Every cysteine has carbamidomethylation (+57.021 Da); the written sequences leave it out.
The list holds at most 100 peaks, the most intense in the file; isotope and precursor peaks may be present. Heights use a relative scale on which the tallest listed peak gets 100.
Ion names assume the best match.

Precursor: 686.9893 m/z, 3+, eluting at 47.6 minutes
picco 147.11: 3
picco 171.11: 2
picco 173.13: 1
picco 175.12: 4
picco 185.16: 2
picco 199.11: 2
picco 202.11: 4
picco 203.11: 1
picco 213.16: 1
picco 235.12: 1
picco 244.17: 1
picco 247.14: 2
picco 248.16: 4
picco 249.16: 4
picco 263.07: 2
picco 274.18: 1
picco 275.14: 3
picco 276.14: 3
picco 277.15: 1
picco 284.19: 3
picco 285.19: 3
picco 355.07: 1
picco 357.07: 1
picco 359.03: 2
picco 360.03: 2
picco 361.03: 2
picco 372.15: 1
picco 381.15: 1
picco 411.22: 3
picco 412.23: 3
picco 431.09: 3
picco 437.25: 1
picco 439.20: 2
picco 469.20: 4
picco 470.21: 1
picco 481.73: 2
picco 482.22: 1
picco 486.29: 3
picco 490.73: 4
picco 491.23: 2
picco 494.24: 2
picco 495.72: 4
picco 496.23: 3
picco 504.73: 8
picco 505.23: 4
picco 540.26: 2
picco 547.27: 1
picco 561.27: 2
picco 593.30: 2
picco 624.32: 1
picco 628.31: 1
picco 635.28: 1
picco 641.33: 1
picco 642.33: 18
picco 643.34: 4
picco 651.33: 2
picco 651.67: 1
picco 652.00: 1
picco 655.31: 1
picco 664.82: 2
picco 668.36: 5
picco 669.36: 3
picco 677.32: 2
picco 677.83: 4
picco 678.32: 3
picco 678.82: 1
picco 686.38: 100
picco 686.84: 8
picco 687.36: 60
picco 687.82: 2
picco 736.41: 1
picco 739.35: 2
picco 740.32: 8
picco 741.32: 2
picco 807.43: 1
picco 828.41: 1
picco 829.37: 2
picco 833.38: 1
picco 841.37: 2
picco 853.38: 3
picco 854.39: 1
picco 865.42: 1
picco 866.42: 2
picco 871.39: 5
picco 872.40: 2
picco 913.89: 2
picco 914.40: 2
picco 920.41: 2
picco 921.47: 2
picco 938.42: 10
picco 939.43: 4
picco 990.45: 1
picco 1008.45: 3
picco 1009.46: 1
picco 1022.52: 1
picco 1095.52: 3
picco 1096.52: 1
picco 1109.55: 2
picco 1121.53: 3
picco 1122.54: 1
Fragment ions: y3 (372.15), y4 (469.20), y7 (740.32), y8 (841.37), y9 (938.42), b4 (381.15), b5 (494.24), b6 (593.30), b8 (871.39), b9 (1008.45), b9^2 (504.73), b10 (1121.53), b10^2 (561.27), y9-18 (920.41), b8-18 (853.38), b9-18 (990.45), b9-18^2 (495.72), y4 M+1 (470.21), b9-18^2 M+1 (496.23), b9^2 M+1 (505.23), y7 M+1 (741.32), b8-18 M+1 (854.39), b8 M+1 (872.40), y9 M+1 (939.43), b9 M+1 (1009.46), b10 M+1 (1122.54)
Candidate peptides:
#1 EGGHIVYDHLPTPSSPHES	99%
Mods: none
Bonds covered: 10 of 18
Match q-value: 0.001
Protein match: Arginase-2, mitochondrial (Arg2, O08691)
Neutral mass: 2057.946 Da

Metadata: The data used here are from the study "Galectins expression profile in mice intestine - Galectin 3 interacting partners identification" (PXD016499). Sample species: Mus musculus. Sample details: strain: C57BL/6; material: jejunum enterocytes. Protease used: trypsin. Which fragmentation method? HCD.